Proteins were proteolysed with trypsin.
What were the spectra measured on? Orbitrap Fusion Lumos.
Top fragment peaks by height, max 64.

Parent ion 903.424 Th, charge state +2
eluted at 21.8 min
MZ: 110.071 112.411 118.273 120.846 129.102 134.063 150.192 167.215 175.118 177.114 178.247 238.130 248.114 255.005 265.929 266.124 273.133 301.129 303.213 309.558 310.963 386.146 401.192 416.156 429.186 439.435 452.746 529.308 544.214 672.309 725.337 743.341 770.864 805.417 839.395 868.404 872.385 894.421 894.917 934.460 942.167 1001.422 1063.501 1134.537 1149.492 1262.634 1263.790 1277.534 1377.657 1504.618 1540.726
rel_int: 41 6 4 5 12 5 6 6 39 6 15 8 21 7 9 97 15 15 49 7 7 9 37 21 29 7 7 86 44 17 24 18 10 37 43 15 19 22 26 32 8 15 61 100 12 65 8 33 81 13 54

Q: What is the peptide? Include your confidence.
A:
1) AGHYDKAEEFEPEKR, probability 0.99

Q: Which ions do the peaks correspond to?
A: 110.071 (immonium H), 175.118 (y1), 238.130 (a3), 248.114 (b3-H2O), 266.124 (b3), 273.133 (int HY-CO), 301.129 (int HY), 303.213 (y2), 401.192 (a4), 416.156 (int HYD), 429.186 (b4), 529.308 (y4), 544.214 (b5), 672.309 (b6), 725.337 (b7-H2O), 743.341 (b7), 770.864 (y12^2+), 805.417 (y6), 839.395 (y13^2+), 872.385 (b8), 894.421 (p-H2O^2+), 894.917 (p-NH3^2+), 934.460 (y7), 1001.422 (b9), 1063.501 (y8), 1134.537 (y9), 1262.634 (y10), 1277.534 (b11), 1377.657 (y11), 1540.726 (y12)

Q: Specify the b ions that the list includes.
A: b3, b4, b5, b6, b7, b8, b9 and b11.

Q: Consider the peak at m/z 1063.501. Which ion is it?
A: The signal at m/z 1063.501 corresponds to y8, namely the last 8 residues (EEFEPEKR), charge 1+.